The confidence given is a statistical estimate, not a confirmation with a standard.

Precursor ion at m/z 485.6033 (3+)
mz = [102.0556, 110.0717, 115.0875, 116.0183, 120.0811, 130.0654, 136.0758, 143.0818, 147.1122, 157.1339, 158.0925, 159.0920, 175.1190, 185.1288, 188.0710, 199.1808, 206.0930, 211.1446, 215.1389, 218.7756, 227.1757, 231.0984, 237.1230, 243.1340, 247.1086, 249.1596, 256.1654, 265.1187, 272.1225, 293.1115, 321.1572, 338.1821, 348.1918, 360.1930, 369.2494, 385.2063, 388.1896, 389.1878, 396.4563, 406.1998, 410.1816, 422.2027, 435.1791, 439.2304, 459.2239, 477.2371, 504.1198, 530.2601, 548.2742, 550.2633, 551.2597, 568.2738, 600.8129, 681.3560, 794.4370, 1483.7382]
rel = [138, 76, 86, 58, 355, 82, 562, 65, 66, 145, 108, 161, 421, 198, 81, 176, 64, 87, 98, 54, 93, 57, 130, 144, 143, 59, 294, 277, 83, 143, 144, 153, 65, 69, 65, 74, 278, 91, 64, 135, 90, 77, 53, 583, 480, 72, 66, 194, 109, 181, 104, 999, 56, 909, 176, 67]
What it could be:
* EYLAALLLETYR - 0.99
Share of listed intensity explained: 77% | Backbone bonds with an ion: 10 of 11 | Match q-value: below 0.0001
Ion assignments: a1 102.0556, int(AA-CO) 115.0875, imm Y 136.0758, int(AA) 143.0818, int(LA-CO) 157.1339, y1-NH3 158.0925, y1 175.1190, int(LA) 185.1288, int(LL-CO) 199.1808, int(LE-CO) 215.1389, int(LL) 227.1757, int(ET) 231.0984, int(LE) 243.1340, int(LAA) 256.1654, a2 265.1187, b2 293.1115, y2-NH3 321.1572, y2 338.1821, int(YLA) 348.1918, int(LAAL) 369.2494, b3-H2O 388.1896, b3 406.1998, y3-NH3 422.2027, y3 439.2304, b4-H2O 459.2239, b4 477.2371, b5-H2O 530.2601, b5 548.2742, y4-H2O 550.2633, y4 568.2738, y5 681.3560, y6 794.4370

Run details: The runs appear to be proteomic (1 µg total) injections of what may be sand samples, possibly extracted with acetic acid. They fall into two groups (e1 and e2) with three runs each. The proteins had been digested by trypsin. Fragmentation used: HCD.